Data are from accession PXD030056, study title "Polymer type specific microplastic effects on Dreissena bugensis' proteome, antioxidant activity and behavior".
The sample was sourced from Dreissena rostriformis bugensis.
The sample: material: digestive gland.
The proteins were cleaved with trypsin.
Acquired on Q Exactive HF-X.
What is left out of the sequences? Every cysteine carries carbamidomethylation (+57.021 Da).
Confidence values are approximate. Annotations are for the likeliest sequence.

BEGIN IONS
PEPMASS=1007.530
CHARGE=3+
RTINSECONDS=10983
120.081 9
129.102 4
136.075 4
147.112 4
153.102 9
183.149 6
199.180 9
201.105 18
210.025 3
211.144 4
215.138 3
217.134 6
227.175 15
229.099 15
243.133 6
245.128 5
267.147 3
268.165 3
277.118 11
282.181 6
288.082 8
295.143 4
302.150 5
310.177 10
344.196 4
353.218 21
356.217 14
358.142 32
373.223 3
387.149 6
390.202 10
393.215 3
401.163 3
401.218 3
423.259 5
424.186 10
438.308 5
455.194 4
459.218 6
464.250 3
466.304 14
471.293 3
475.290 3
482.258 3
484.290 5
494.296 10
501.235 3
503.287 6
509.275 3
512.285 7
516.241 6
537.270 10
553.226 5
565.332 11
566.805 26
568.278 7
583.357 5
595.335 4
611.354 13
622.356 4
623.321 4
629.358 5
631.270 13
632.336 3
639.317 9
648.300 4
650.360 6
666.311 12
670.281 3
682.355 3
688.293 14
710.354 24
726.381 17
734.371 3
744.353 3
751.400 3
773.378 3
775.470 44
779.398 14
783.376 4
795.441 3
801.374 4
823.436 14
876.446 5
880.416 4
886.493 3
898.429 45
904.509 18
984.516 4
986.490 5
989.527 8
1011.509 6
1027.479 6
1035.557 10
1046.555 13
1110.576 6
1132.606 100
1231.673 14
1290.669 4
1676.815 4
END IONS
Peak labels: y1 +K at 147.112, y2 +Y at 310.177, y3 +I at 423.259, y4 +A at 494.296, y5 +A at 565.332, y7 +PI at 775.470, y8 +E at 904.509, y9 +M at 1035.557, y10 +P at 1132.606, y10++ at 566.805, y11 +V at 1231.673, b2 +IL at 227.175, b3 +E at 356.217, b4 +F at 503.287, b5 +F at 650.360, b6 +E at 779.398, b7 +P at 876.446, b8 +L at 989.527, b9 +G at 1046.555, b11 +PF at 1290.669, b15 at 1676.815, y1-H2O at 129.102, y8-H2O at 886.493, y9-H2O++ at 509.275, b5-H2O at 632.336, a2 at 199.180, a4 at 475.290, a5 at 622.356, a6 at 751.400, PL-CO internal at 183.149, PM-CO internal at 201.105, PL internal at 211.144, LE-CO internal at 215.138, PF-CO internal at 217.134, PM internal at 229.099, LE internal at 243.133, PF internal at 245.128, FF-CO internal at 267.147, PLG internal at 268.165, EF internal at 277.118, PIA internal at 282.181, DGD internal at 288.082, FF internal at 295.143, GPF internal at 302.150, PFV internal at 344.196, PIAA internal at 353.218, PME internal at 358.142, VDGD internal at 387.149, LEF internal at 390.202, DGDI internal at 401.163, GPFV internal at 401.218, EFF internal at 424.186, PMEP internal at 455.194, PIAAI internal at 466.304, PLGPF internal at 512.285, PFVDG internal at 516.241, LEFF internal at 537.270, EFFE internal at 553.226, PMEPI internal at 568.278, PLGPFV internal at 611.354, PFVDGD internal at 631.270, PMEPIA internal at 639.317, immonium F at 120.081, immonium Y at 136.075
Proposed peptide: ILEFFEPLGPFVDGDIVPMEPIAAIYK, probability 99%
Formula: C146H218N28O39S
Share of listed intensity explained: 73%
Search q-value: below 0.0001